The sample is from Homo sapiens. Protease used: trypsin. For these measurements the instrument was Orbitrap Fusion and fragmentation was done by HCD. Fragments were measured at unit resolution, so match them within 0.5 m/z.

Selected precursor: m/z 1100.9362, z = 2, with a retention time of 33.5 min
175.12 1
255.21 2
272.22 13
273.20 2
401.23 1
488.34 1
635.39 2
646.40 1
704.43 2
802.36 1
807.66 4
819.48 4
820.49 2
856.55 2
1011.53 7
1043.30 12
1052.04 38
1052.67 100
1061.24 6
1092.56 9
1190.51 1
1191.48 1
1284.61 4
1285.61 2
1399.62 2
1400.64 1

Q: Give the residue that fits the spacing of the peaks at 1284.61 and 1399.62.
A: The difference is 115.01, which corresponds to aspartate (D), residue mass 115.03.

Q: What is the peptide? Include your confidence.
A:
* LSSSDRYSDASDDS(+79.97)FSEPR (0.95)

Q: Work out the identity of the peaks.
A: y1 at 175.12 | y2-NH3 at 255.21 | y2 at 272.22 | y3 at 401.23 | y4 at 488.34 | y5 at 635.39 | b6 at 646.40 | y6-H3PO4 at 704.43 | y6 at 802.36 | y14-H3PO4²⁺ at 807.66 | y7-H3PO4 at 819.48 | y7-H3PO4 M+1 at 820.49 | b9 at 1011.53 | p-H3PO4²⁺ at 1052.04 | y10 at 1190.51 | y10 M+1 at 1191.48 | b12 at 1284.61 | b12 M+1 at 1285.61 | b13 at 1399.62 | b13 M+1 at 1400.64

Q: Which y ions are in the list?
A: y1, y2, y3, y4, y5, y6 and y10.

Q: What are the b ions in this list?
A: b6, b9, b12 and b13.